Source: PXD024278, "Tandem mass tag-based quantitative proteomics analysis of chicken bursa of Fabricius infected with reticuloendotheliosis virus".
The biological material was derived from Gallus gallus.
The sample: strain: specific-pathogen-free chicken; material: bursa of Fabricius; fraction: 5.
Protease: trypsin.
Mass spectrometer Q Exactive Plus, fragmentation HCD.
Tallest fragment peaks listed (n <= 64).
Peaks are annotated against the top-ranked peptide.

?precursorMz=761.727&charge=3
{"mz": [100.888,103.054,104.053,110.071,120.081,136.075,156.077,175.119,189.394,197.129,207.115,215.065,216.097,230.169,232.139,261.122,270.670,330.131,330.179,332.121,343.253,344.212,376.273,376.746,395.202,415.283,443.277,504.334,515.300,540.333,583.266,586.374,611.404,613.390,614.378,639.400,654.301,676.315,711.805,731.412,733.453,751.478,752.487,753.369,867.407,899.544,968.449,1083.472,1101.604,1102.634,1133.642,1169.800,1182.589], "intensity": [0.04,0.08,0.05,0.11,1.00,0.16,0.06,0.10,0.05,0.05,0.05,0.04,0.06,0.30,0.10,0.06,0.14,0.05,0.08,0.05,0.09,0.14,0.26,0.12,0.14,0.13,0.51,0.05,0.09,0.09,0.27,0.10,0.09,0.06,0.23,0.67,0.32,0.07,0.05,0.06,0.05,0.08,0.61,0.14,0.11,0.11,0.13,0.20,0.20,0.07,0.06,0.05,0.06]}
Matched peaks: 175.12: y1 +R; 232.14: y2 +G; 395.20: y3 +Y; 583.27: y5 +GM; 654.30: y6 +A; 753.37: y7 +V; 867.41: y8 +N; 968.45: y9 +T; 1083.47: y10 +D; 344.21: b1 +[+229.1629]-N; 443.28: b2 +V; 540.33: b3 +P; 639.40: b4 +V; 752.49: b5 +L; 899.54: b6 +F; 1101.60: b8 +SD; 415.28: a2; 611.40: a4; 197.13: VP internal; 216.10: TN internal; 104.05: immonium M; 120.08: immonium F; 136.08: immonium Y; 230.17: cleaved tag
Leading candidate: [+229.1629]-NVPVLFSDVDTNVAGMYGR (99%)
Modified residues: a TMT 6/10/11-plex tag on the N-terminus; Chemical formula: C98[13C]4H160N25[15N]O31S; Calculated mass: 2282.1568 Da; From protein: Golgin subfamily A member 5 (GOLGA5, A0A8V0YTZ0); Location: 658-676; Neutral mass: 2282.159 Da; Stretches of unproven order: S7-D8, G15-M16